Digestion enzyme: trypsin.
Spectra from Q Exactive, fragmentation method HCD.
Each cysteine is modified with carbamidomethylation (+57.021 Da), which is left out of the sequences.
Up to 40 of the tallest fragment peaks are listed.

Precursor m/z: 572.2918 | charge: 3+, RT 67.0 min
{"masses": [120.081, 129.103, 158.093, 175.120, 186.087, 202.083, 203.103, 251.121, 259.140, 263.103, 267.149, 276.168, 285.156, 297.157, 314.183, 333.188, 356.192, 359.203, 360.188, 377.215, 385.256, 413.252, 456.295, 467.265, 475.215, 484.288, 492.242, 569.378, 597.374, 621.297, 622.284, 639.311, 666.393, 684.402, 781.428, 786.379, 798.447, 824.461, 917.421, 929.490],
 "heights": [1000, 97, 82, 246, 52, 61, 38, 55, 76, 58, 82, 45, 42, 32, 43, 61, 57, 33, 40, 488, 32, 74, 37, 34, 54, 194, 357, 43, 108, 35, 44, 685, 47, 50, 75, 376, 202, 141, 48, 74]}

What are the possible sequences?
KGQVAISNMFFDTTR, probability 0.99

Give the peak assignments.
175.120 y1+ +R | 276.168 y2+ +T | 377.215 y3+ +T | 492.242 y4+ +D | 639.311 y5+ +F | 786.379 y6+ +F | 917.421 y7+ +M | 314.183 b3+ +KGQ | 413.252 b4+ +V | 484.288 b5+ +A | 597.374 b6+ +I | 684.402 b7+ +S | 798.447 b8+ +N | 929.490 b9+ +M | 158.093 y1-NH3+ | 259.140 y2-NH3+ | 359.203 y3-H2O+ | 360.188 y3-NH3+ | 475.215 y4-NH3+ | 621.297 y5-H2O+ | 622.284 y5-NH3+ | 297.157 b3-NH3+ | 467.265 b5-NH3+ | 666.393 b7-H2O+ | 781.428 b8-NH3+ | 385.256 a4+ | 456.295 a5+ | 569.378 a6+ | 186.087 internal GQ | 202.083 internal SN | 203.103 internal TT | 263.103 internal FD | 285.156 internal GQV | 356.192 internal GQVA | 120.081 F immonium

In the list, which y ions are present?
y1, y2, y3, y4, y5, y6 and y7.